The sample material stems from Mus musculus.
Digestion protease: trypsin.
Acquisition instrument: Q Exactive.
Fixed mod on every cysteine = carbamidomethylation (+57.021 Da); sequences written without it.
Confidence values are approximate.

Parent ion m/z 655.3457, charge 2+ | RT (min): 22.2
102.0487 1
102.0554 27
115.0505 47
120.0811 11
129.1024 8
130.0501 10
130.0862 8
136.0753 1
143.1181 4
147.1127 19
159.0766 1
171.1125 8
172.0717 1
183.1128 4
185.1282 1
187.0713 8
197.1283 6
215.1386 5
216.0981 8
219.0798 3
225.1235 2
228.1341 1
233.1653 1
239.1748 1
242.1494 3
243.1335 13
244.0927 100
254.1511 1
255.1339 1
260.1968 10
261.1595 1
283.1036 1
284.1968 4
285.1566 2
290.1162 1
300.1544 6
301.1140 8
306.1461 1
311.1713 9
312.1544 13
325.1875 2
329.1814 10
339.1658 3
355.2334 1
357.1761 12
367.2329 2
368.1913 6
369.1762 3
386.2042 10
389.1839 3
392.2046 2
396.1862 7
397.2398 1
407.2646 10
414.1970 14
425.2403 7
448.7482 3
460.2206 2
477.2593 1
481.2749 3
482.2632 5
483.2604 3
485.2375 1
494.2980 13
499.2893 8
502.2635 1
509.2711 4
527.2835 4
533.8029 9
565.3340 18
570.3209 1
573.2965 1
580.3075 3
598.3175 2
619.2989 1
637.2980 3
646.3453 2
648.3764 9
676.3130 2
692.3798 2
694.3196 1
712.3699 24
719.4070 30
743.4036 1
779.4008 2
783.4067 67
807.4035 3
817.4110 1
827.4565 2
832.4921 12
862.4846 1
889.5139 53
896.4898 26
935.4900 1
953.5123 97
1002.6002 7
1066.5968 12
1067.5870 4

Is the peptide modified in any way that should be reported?
Affirmative: oxidation on M8.

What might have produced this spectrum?
1. GGELGLAM(ox)ASFLK [99%]

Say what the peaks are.
102.06 is imm(E) | 115.05 is b2 | 120.08 is imm(F) | 129.10 is y1-H2O | 130.09 is y1-NH3 | 143.12 is int(LG-CO) | 147.11 is y1 | 159.08 is int(AS) | 171.11 is int(LG) | 185.13 is int(LA) | 187.07 is int(GE) | 215.14 is int(EL-CO) | 216.10 is a3 | 219.08 is int(AM(ox)) | 225.12 is int(EL-H2O) | 233.17 is int(FL-CO) | 242.15 is int(GLA) | 243.13 is int(EL) | 244.09 is b3 | 260.20 is y2 | 261.16 is int(FL) | 284.20 is int(LGL) | 290.12 is int(AM(ox)A) | 300.15 is int(GEL) | 306.15 is int(ASF) | 329.18 is a4 | 339.17 is b4-H2O | 355.23 is int(LGLA) | 357.18 is b4 | 386.20 is a5 | 389.18 is int(GLAM(ox)) | 392.20 is y7^2 | 396.19 is b5-H2O | 407.26 is y3 | 414.20 is b5 | 448.75 is y8^2 | 477.26 is y9^2 | 494.30 is y4 | 499.29 is a6 | 509.27 is b6-H2O | 527.28 is b6 | 533.80 is y10^2 | 565.33 is y5 | 570.32 is a7 | 580.31 is b7-H2O | 598.32 is b7 | 646.35 is parent-H2O^2 | 712.37 is y6 | 719.41 is y7-CH4SO | 783.41 is y7 | 832.49 is y8-CH4SO | 889.51 is y9-CH4SO | 896.49 is y8 | 953.51 is y9 | 1002.60 is y10-CH4SO | 1066.60 is y10